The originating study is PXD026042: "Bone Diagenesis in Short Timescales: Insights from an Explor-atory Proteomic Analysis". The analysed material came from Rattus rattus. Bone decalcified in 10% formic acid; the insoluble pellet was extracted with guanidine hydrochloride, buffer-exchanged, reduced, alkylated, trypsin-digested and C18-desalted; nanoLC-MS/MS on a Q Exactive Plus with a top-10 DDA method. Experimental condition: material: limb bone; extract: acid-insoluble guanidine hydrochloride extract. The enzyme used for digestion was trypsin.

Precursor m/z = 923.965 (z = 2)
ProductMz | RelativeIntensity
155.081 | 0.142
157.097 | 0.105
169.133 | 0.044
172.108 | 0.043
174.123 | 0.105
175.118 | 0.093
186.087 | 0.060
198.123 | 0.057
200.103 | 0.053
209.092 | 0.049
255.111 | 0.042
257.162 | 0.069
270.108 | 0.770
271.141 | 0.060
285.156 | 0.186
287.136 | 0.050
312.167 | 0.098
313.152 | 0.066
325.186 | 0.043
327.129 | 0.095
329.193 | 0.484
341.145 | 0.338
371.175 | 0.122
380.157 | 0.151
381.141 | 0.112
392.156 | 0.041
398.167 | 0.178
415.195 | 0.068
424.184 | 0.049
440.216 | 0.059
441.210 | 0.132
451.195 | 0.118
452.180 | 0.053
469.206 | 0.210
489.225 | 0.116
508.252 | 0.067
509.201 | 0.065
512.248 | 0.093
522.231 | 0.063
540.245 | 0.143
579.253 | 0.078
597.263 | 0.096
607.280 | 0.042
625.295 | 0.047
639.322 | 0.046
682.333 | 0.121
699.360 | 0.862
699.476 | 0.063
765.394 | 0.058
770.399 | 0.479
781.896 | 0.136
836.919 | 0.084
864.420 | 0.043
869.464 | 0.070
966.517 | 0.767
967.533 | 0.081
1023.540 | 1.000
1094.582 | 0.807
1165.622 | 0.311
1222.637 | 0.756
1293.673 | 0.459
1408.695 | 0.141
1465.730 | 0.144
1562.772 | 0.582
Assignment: VGQPGDAGAAGPVAPLC(+57.02)PGR
Reliability: 99%
Other candidates: -
Share of listed intensity explained: 82% | Bond coverage: 16 of 19 | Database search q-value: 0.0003 | Protein: Alpha-2-HS-glycoprotein (Ahsg, P24090) | Location: 327-346 | Order not fixed by the main ion series: V1-G2, P15-L16, P18-G19
Ion assignments: 1023.540 is y10, 699.360 is y6, 1094.582 is y11, 270.108 is internal PGD, 966.517 is y9, 1222.637 is y13, 1562.772 is y17, 329.193 is y3, 770.399 is y7, 1293.673 is y14, 341.145 is internal PGDA, 1165.622 is y12, 469.206 is internal PGDAGA, 285.156 is b3, 398.167 is internal QPGD, 1465.730 is y16, 155.081 is internal PG, 1408.695 is y15, 781.896 is y17(2+), 371.175 is internal PLC(+57.02), 682.333 is y6-NH3, 489.225 is y4, 157.097 is b2, 312.167 is y3-NH3, 175.118 is y1, 836.919 is y18-H2O(2+), 869.464 is y8, 257.162 is a3, 186.087 is internal GQ, 271.141 is internal AGAA, 200.103 is internal AGA, 625.295 is b7, 325.186 is internal AGPV, 607.280 is b7-H2O